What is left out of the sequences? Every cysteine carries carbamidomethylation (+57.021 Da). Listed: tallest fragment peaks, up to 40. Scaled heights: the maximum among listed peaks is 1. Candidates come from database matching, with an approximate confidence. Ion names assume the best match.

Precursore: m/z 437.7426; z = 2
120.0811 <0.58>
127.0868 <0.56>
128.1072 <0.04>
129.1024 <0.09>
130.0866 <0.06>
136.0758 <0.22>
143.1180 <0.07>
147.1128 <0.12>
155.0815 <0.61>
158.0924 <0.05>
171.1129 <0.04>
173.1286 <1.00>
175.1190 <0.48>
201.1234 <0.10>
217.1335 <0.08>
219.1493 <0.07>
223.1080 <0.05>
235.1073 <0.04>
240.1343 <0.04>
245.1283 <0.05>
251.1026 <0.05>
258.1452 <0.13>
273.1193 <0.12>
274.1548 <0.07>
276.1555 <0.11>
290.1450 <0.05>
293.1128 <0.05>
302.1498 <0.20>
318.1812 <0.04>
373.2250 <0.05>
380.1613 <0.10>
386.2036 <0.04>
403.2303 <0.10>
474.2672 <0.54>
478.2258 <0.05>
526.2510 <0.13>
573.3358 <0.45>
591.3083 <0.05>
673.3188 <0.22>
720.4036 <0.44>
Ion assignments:
| m/z | ion |
|---|---|
| 155.0815 | b2+ |
| 120.0811 | Imm-F |
| 127.0868 | a2+ |
| 474.2672 | y4+ |
| 175.1190 | y1+ |
| 573.3358 | y5+ |
| 720.4036 | y6+ |
| 302.1498 | b3+ |
| 273.1193 | y2-NH3+ |
| 403.2303 | y3+ |
| 217.1335 | internal PF-CO |
| 274.1548 | a3+ |
| 143.1180 | internal VA-CO |
| 158.0924 | y1-NH3+ |
| 245.1283 | internal PF |
| 290.1450 | y2+ |
| 318.1812 | internal FVA |
| 171.1129 | internal VA |
| 386.2036 | y3-NH3+ |
Potential peptides: {"GPFVAIDR": "secure, 99%"}
PTMs: none
Error: -0.2 ppm
Share of listed intensity explained: 62%
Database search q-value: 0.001
Neutral mass: 873.471 Da

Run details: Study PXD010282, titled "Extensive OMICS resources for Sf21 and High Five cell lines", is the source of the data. Species listed for the study: Spodoptera frugiperda and Trichoplusia ni. Conditions of this sample: strain: Sf21; material: cells; extract: tryptic peptides, high pH reversed-phase prefractionated; method: MaxQuant Andromeda peak list, HCD FTMS. Protein digestion was performed with trypsin. The software merged each recognised isotope cluster into one peak at charge 1.